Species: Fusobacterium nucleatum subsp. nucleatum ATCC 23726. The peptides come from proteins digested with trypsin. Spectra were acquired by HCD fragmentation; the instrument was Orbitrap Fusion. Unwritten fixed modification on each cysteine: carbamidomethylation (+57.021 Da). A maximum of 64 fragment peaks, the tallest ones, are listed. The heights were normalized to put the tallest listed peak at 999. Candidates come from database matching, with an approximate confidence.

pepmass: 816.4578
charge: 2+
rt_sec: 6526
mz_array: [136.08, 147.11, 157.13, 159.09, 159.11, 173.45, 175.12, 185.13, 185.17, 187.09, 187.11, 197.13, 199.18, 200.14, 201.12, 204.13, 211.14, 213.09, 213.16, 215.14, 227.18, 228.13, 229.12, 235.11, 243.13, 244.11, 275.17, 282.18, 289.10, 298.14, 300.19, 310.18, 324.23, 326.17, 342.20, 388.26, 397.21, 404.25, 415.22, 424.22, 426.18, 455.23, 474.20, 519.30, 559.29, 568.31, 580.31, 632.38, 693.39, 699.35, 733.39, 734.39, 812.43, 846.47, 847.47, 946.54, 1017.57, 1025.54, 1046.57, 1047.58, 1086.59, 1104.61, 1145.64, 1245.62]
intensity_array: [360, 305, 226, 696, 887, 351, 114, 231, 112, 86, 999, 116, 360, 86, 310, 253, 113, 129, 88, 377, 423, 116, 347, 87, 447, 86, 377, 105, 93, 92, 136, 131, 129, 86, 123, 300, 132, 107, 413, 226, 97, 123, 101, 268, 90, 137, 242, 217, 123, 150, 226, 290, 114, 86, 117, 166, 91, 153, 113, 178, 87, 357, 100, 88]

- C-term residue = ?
  The residue is lysine (K).

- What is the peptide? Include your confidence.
  SVIDIGTGSGILMIAGK, confident

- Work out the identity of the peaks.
    187.11 b2
  159.11 a2
  415.22 b4
  275.17 y3
  1104.61 y12
  147.11 y1
  388.26 y4
  519.30 y5
  204.13 y2
  632.38 y6
  946.54 y10
  300.19 b3
  397.21 b4-H2O
  342.20 int(IDI)
  282.18 b3-H2O
  1086.59 y12-H2O